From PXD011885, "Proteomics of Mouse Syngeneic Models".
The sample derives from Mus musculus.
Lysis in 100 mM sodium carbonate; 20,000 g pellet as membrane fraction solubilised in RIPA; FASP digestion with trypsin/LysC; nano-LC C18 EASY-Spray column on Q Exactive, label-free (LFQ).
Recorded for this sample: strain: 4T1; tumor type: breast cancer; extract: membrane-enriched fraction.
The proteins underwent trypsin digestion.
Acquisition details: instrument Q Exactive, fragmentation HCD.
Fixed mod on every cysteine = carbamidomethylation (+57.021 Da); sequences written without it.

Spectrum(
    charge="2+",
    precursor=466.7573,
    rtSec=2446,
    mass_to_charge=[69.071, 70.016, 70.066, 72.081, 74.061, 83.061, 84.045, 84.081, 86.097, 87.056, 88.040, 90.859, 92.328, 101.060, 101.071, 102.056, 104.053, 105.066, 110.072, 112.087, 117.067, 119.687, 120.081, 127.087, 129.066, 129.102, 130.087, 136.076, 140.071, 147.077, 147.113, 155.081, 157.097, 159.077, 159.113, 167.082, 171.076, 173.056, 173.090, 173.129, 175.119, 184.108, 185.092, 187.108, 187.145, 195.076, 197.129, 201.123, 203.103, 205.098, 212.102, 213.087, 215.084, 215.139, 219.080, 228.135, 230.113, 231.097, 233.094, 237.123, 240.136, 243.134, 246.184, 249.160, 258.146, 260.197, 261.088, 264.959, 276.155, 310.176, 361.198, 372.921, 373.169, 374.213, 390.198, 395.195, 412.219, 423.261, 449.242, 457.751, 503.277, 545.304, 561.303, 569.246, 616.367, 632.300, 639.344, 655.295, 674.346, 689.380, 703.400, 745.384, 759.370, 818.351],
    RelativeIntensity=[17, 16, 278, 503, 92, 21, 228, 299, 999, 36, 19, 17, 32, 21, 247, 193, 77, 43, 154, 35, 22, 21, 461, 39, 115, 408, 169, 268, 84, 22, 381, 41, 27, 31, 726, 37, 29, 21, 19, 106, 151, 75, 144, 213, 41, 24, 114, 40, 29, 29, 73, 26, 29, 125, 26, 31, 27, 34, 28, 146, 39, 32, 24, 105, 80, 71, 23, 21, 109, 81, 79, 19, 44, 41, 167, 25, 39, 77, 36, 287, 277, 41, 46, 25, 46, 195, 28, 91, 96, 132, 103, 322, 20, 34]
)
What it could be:
1. QTSLLNEK: 99%
PTMs: none | Formula: C39H69N11O15 | Mass error: +2.8 ppm | Share of listed intensity explained: 38% | Cleavages seen: 5 of 7 | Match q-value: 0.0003 | Protein: Myoferlin (Myof, Q69ZN7) | Measured neutral mass: 931.500 Da | Order taken from the database: Q1-T2
Fragment ions:
y(1) +K	147.113
y(2) +E	276.155
y(3) +N	390.198
y(5) +LL	616.367
y(6) +S	703.400
b(2) +QT	230.113
y(1)-H2O	129.102
y(1)-NH3	130.087
y(2)-H2O	258.146
y(3)-NH3	373.169
b(2)-H2O	212.102
b(2)-NH3	213.087
b(4)-H2O	412.219
b(6)-H2O	639.344
a(1)	101.071
parent-H2O 2+	457.751
immonium T	74.061
immonium E-H2O	84.045
immonium K-NH3	84.081
immonium L/I	86.097
immonium N	87.056
immonium E	102.056